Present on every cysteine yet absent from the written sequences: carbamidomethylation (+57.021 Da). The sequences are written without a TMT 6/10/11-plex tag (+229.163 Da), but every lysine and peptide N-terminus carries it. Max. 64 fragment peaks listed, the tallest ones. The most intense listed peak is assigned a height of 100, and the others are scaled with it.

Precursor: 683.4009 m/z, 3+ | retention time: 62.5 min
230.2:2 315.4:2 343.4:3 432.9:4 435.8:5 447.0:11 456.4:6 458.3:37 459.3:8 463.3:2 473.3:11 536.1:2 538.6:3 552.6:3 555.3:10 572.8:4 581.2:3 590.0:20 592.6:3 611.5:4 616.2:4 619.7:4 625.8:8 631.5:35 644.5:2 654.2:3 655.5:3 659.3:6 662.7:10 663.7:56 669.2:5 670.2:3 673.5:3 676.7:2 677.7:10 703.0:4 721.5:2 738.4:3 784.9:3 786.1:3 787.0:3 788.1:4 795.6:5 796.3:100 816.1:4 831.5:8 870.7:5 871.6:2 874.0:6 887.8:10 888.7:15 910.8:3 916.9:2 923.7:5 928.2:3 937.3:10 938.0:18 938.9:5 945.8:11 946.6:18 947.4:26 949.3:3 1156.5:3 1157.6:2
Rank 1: GKPEIVGSNLDALVR with a sodium ion in place of a proton (+21.982 Da) (unlocalised), 90%
Taxon: Mus musculus
Peak labels: b4++ (447.0), y4+ (458.3), y4+ M+1 (459.3), y5-H2O+ (555.3), b2+ (644.5), parent-H2O+++ (677.7), y13++ (703.0), b11++ (796.3), b12++ (831.5), b14++ (938.0), y11+ (1156.5), y11+ M+1 (1157.6)

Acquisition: Species listed for the study: Homo sapiens and Mus musculus. Recorded for this sample: material: sorted blood reticulocytes; method: TMT multiplexed, SPS-MS3 with FAIMS; fraction: BPRP fraction 11. Digestion of the proteins employed trypsin. Fragmentation used: CID. MS2 resolution: low (0.5 m/z tolerance).